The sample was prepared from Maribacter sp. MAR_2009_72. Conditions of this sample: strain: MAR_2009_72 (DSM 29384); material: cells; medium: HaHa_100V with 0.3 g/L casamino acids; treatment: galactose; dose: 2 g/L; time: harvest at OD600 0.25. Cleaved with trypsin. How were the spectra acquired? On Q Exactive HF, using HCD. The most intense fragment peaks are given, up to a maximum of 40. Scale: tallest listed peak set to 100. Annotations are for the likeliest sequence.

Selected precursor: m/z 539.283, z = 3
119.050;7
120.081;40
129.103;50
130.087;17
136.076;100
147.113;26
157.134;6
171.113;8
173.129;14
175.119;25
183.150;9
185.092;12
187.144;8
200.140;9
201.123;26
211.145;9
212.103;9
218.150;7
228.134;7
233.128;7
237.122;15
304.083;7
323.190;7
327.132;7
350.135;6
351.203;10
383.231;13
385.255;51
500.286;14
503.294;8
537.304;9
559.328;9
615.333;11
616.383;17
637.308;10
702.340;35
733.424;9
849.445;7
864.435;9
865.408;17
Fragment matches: 175.12 = y1, 385.26 = y3, 500.29 = y4, 702.34 = y6, 865.41 = y7, 383.23 = b4, 537.30 = b6, 733.42 = b8-H2O, 171.11 = a2, 183.15 = internal PL-CO, 211.15 = internal PL, 136.08 = Y immonium
Call: TPLAPGITYSDDPLR (0.99)
Mods: none
Formula: C72H114N18O24
Intensity explained: 45%
Bonds covered: 7 of 14
Residues the ladder does not order: T1-A4, P5-G6, I7-T8, S10-D11, P13-L14